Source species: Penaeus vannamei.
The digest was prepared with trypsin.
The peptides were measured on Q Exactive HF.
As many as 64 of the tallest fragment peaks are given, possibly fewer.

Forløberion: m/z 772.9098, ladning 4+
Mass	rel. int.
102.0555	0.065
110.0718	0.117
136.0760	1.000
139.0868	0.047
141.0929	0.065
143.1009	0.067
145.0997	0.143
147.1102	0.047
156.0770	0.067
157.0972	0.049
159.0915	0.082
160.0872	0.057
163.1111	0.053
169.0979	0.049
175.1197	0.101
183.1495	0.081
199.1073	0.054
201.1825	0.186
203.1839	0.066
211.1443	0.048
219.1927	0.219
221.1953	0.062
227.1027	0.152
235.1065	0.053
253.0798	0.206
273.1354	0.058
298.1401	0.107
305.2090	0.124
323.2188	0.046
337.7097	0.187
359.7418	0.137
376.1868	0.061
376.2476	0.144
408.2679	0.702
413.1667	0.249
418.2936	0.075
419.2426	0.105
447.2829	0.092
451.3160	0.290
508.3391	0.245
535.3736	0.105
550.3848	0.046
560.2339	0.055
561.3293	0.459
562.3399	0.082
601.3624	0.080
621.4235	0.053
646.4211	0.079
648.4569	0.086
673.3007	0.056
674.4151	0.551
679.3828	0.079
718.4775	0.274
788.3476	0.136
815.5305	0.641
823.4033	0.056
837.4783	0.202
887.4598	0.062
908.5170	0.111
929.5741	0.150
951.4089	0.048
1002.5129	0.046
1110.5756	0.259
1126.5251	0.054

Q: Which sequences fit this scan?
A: [iTRAQ8plex]-AANLYASDPEADFLDYVNPPIGK[iTRAQ8plex] (99%)

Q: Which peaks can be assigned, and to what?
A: {"y1": 451.3160, "y2": 508.3391, "y3": 621.4235, "y4": 718.4775, "y4^2+": 359.7418, "y5": 815.5305, "y5^2+": 408.2679, "y6": 929.5741, "b1": 376.2476, "b2": 447.2829, "b3": 561.3293, "b4": 674.4151, "b5": 837.4783, "b6": 908.5170, "b8": 1110.5756, "a4": 646.4211, "internal PI-CO": 183.1495, "internal PE-CO": 199.1073, "internal PI": 211.1443, "internal PE": 227.1027, "internal YA": 235.1065, "internal PEA": 298.1401, "internal DFL": 376.1868, "internal DPEA": 413.1667, "internal PEADF": 560.2339, "Imm-E": 102.0555, "Imm-Y": 136.0760}

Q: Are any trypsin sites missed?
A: The peptide contains none.